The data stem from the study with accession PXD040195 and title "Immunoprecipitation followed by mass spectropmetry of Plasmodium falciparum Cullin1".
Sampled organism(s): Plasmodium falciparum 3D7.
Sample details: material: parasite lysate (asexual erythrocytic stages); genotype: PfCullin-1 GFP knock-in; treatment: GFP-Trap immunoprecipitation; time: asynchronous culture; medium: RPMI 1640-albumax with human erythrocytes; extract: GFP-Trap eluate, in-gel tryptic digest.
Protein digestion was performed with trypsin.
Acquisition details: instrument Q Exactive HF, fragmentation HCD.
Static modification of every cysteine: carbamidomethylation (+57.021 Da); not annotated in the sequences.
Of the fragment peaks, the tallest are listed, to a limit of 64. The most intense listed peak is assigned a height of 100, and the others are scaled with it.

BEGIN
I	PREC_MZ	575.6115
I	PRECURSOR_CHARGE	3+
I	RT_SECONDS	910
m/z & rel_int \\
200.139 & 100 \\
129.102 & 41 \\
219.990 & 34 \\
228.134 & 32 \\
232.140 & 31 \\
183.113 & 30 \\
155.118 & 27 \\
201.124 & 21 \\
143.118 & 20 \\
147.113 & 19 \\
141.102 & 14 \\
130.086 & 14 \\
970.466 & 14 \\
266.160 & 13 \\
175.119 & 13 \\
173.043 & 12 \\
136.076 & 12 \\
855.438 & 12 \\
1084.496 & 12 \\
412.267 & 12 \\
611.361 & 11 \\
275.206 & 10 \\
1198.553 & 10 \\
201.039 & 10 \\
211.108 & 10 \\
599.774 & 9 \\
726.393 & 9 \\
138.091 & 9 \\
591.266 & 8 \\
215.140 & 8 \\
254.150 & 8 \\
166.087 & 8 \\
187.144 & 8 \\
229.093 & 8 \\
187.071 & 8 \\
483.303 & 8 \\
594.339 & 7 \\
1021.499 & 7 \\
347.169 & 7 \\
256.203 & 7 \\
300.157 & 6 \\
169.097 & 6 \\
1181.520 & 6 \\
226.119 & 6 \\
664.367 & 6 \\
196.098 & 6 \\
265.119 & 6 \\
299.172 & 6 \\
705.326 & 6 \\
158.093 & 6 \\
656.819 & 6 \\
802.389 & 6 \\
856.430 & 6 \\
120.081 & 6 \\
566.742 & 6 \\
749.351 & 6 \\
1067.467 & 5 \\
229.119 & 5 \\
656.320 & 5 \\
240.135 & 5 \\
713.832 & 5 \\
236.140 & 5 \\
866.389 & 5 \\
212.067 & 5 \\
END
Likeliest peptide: NLADLNNDEDQAHKK [99%]
Modifications: none; Chemical formula: C70H113N23O28; Bonds covered: 13 of 14; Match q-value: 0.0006; Neutral mass: 1723.813 Da; Cleavage: one end was not made by the enzyme; Order not fixed by the main ion series: N1-L2
Fragment assignments: 129.102 is y1-18 | 130.086 is y1-17 | 147.113 is y1 | 187.071 is internal AD | 200.139 is a2 | 201.124 is internal DL-28 | 211.108 is b2-17 | 228.134 is b2 | 229.093 is internal NN | 229.119 is internal DL | 266.160 is internal HK | 275.206 is y2 | 299.172 is b3 | 300.157 is internal LAD | 412.267 is y3 | 483.303 is y4 | 591.266 is y10-17^2+ | 594.339 is y5-17 | 599.774 is y10^2+ | 611.361 is y5 | 656.320 is y11^2+ | 656.819 is y11^2+ iso1 | 705.326 is y12-17^2+ | 713.832 is y12^2+ | 726.393 is y6 | 749.351 is y13^2+ | 855.438 is y7 | 970.466 is y8 | 1067.467 is y9-17 | 1084.496 is y9 | 1181.520 is y10-17 | 1198.553 is y10